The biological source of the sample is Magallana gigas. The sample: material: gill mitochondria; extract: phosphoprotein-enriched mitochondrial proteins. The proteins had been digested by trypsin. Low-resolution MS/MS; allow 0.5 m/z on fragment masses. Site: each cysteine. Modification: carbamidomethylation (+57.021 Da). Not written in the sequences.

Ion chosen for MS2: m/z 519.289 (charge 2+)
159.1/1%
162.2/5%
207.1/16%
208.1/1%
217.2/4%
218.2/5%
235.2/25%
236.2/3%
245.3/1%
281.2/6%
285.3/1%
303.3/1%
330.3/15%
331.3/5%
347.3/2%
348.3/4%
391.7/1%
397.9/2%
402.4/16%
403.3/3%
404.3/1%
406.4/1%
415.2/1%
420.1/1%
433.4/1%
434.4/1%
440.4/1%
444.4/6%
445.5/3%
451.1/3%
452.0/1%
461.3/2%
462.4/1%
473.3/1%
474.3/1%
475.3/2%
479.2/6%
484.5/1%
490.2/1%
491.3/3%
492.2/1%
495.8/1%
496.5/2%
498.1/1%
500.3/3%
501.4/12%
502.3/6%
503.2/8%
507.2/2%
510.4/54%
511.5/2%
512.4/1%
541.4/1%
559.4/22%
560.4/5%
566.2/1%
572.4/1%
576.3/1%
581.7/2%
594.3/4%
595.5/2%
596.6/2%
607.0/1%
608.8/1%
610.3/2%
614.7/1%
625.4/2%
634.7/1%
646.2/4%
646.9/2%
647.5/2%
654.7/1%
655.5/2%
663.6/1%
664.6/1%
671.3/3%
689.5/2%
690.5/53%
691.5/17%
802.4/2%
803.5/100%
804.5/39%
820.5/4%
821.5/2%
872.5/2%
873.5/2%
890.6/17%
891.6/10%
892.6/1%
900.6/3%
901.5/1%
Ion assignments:
207.1,a2
217.2,b2-H2O
235.2,b2
330.3,b3-H2O
331.3,y3
348.3,b3
402.4,y7^2+
444.4,y4
461.3,b4-H2O
479.2,b4
510.4,p-H2O^2+
559.4,y5
560.4,y5 isotope
594.3,b5
689.5,b6-H2O
690.5,y6
691.5,y6 isotope
803.5,y7
804.5,y7 isotope
820.5,b7
821.5,b7 isotope
890.6,y8
891.6,b8
892.6,b8 isotope
Best match: FSLMDLLAK
Conf.: confident, 99%
Close rivals: none in contention
Calculated monoisotopic mass: 1036.5627 Da
Backbone bonds with an ion: 8 of 8
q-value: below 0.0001
Order taken from the database: none